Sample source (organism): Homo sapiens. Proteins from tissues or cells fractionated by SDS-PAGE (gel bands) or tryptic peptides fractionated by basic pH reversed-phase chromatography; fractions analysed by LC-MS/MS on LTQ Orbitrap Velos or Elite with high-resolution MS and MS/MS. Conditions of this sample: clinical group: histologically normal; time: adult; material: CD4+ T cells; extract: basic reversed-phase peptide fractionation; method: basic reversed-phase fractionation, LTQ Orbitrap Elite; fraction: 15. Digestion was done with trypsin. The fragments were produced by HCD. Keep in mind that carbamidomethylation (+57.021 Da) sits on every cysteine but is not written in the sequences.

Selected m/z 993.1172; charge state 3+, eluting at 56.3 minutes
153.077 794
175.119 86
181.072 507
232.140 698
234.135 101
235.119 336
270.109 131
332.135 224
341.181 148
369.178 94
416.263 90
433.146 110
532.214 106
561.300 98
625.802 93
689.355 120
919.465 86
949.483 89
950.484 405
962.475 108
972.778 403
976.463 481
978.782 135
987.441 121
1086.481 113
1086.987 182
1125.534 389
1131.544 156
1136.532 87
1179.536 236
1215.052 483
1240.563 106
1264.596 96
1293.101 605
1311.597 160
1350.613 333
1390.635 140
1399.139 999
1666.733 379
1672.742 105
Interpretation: (carb)-HPDGVASVSFRDPEEADYCIQTLDGR - firm, 99%
Theoretical neutral mass: 2976.3308 Da
Precursor mass error: -0.3 ppm
Explained intensity: 69%
From protein: 17S U2 SnRNP complex component HTATSF1 (HTATSF1, O43719)
Organism: Homo sapiens
Stretches of unproven order: S7-V8, S9-D12, P13-E15, C19-I20, T22-D24
Identified fragments:
153.077 794 a_1
175.119 86 y_1
181.072 507 b_1
232.140 698 y_2
234.135 101 ?
235.119 336 ?
270.109 131 int PDG
332.135 224 ?
341.181 148 ?
369.178 94 int PDGV
416.263 90 ?
433.146 110 ?
532.214 106 ?
561.300 98 y_5
625.802 93 ?
689.355 120 y_6
919.465 86 ?
949.483 89 ?
950.484 405 ?
962.475 108 y_8
972.778 403 ?
976.463 481 ?
978.782 135 ?
987.441 121 p-NH3(3+)
1086.481 113 y_18(2+)
1086.987 182 y_18(2+) isotope
1125.534 389 y_9
1131.544 156 ?
1136.532 87 ?
1179.536 236 y_20(2+)
1215.052 483 y_21(2+)
1240.563 106 y_10
1264.596 96 y_22(2+)
1293.101 605 y_23(2+)
1311.597 160 b_12
1350.613 333 y_24(2+)
1390.635 140 b_13-H2O
1399.139 999 y_25(2+)
1666.733 379 b_15
1672.742 105 ?